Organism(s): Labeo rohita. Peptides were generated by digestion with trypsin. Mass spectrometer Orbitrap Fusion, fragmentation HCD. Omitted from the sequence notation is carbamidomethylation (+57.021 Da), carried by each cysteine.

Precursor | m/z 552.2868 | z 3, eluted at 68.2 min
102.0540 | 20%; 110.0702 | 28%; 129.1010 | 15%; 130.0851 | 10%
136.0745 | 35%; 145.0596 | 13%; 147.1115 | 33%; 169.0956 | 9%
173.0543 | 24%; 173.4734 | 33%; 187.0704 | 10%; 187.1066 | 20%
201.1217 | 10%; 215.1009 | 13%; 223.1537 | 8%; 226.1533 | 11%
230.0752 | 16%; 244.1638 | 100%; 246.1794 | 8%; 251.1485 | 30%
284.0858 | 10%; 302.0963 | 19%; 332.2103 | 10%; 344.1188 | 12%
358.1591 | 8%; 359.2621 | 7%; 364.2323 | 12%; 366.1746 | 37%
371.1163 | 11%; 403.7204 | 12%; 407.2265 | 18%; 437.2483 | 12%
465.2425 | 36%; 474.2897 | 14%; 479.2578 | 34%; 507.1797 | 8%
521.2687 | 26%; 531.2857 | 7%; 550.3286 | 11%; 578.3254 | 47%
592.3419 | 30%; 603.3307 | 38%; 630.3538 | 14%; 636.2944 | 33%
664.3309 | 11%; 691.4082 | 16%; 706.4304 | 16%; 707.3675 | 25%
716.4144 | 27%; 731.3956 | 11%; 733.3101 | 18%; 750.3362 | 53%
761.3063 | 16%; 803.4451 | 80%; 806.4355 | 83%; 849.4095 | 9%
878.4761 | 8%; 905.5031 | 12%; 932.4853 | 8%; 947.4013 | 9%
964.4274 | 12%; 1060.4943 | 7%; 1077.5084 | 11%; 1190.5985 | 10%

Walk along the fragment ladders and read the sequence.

The neutral mass calculated from the precursor m/z 552.2868 and charge 3+ is 1653.839 Da.

y series read C-terminus first; origin at water plus a proton (19.018):
y1 147.1115: +128.0937 = K
y2 244.1638: +97.0523 = P
y3 407.2265: +163.0627 = Y
y4 521.2687: +114.0422 = N
y5 636.2944: +115.0257 = D
y6 750.3362: +114.0418 = N
y7 849.4095: +99.0733 = V
y8 964.4274: +115.0179 = D
y9 1077.5084: +113.0810 = L/I
y10 1190.5985: +113.0901 = L/I
Last y ion to MH+: 464.25 = residues not identified by this step

b series, N-terminal end first, starting from the mass of a proton (1.007):
b2 215.1009: +214.0936 = a gap consistent with D + V
b4 465.2425: +250.1416 = a gap consistent with H + L/I
b5 578.3254: +113.0829 = L/I
b6 691.4082: +113.0828 = L/I
b7 806.4355: +115.0273 = D
b8 905.5031: +99.0676 = V

Together the steps give [gap 214.0936][gap 250.1416]LLDVNDNYPK, with each open stretch written as its mass. Each L may be isoleucine.

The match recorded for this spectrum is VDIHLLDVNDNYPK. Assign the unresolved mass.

214.0936 = VD (calculated 214.095)
250.1416 = IH (calculated 250.143)
Its calculated mass is 1653.836 Da, and the precursor gives 1653.839.

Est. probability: 99%
Fragment ions:
| m/z | ion |
|---|---|
| 244.1638 | y2 |
| 806.4355 | b7 |
| 750.3362 | y6 |
| 578.3254 | b5 |
| 366.1746 | int. DIH |
| 465.2425 | b4 |
| 136.0745 | immonium Y |
| 479.2578 | int. DIHL |
| 636.2944 | y5 |
| 147.1115 | y1 |
| 251.1485 | int. IH |
| 110.0702 | immonium H |
| 521.2687 | y4 |
| 187.1066 | a2 |
| 407.2265 | y3 |
| 733.3101 | y6-NH3 |
| 230.0752 | int. ND |
| 691.4082 | b6 |
| 129.1010 | y1-H2O |
| 215.1009 | b2 |
| 964.4274 | y8 |
| 344.1188 | int. NDN |
| 437.2483 | a4 |
| 905.5031 | b8 |
| 364.2323 | int. IHL |
| 403.7204 | b7(2+) |
| 226.1533 | y2-H2O |
| 1077.5084 | y9 |
| 664.3309 | y11(2+) |
| 550.3286 | a5 |
| 1190.5985 | y10 |
| 130.0851 | y1-NH3 |
| 849.4095 | y7 |
| 947.4013 | y8-NH3 |
| 223.1537 | int. IH-CO |
| 507.1797 | int. NDNY |
| 1060.4943 | y9-NH3 |
Further peaks fit a co-eluting peptide: DGESLEDLVK, 2+, precursor 552.77. Ions: b2 173.0543, y2 246.1794, b3 302.0963, y3 359.2621, y4 474.2897, y5 603.3307, y6 716.4144, y7 803.4451, y8 932.4853